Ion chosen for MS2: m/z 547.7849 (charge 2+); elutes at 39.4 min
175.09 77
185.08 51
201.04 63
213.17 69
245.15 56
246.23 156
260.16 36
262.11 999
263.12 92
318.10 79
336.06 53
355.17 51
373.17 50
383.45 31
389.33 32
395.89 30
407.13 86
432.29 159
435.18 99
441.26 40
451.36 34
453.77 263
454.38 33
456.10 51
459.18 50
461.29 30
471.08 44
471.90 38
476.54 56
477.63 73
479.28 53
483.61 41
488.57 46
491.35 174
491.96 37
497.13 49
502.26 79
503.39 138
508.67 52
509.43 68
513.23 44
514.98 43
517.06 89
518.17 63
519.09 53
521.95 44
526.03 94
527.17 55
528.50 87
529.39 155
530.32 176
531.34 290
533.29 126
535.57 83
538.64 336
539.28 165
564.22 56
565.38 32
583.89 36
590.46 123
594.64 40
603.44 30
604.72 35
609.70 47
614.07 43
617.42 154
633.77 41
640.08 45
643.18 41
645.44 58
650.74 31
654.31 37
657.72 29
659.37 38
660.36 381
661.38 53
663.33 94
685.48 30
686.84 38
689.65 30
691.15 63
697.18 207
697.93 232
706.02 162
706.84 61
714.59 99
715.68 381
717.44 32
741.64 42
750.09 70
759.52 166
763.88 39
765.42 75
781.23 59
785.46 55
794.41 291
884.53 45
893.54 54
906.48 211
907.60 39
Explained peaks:
ion	m/z
y1 +R	175.09
y2 +A	246.23
y3 +W	432.29
y4 +V	531.34
y5 +E	660.36
y6 +V	759.52
y7 +F	906.48
y7 2+	453.77
b4	435.18
b5 +E	564.22
b6 +V	663.33
b3-H2O	318.10
b6-H2O	645.44
precursor-H2O 2+	538.64
y5 iso1	661.38
y7 iso1	907.60
Leading candidate: STFVEVWAR
Confidence: 99%
Chemical formula: C51H75N13O14
Theoretical neutral mass: 1093.5556 Da
Precursor mass error: -0.4 ppm
Share of listed intensity explained: 26%
Cleavages seen: 7 of 8
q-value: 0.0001
Protein's organism: Trypanosoma brucei
Neutral mass: 1093.555 Da
Order not shown by the fragments: S1-T2

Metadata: Species sampled: Trypanosoma brucei brucei TREU927. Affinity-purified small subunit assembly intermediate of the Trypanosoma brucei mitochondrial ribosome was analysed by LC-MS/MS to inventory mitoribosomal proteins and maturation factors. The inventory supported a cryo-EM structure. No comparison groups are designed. The sample: strain: TREU927; material: affinity-purified mitoribosomal small subunit assembly intermediate. The proteins were cleaved with trypsin. MS used: LTQ Orbitrap Elite. Fragment tolerance: 0.5 m/z.